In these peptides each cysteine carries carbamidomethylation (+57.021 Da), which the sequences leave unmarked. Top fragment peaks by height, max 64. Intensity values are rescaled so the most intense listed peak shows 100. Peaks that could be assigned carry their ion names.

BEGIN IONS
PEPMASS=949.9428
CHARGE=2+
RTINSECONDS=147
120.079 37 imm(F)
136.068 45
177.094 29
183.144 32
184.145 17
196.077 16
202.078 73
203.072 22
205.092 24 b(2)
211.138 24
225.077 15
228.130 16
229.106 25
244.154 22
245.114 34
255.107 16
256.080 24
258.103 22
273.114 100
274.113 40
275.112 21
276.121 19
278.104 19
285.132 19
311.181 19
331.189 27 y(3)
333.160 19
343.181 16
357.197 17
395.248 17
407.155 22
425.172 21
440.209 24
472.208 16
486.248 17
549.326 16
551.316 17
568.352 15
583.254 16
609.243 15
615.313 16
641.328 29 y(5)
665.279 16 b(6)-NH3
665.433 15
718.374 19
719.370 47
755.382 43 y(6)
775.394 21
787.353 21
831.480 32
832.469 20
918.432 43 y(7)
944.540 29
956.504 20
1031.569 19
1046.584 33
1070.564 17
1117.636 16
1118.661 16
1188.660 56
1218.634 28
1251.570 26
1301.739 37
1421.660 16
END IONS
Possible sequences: {"GFAYNEWLYNFYSPK": "very likely"}
Mods: none
Error: +1.8 ppm
Share of listed intensity explained: 13%
Backbone bonds with an ion: 5 of 14
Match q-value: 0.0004

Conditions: Proteins were digested with trypsin.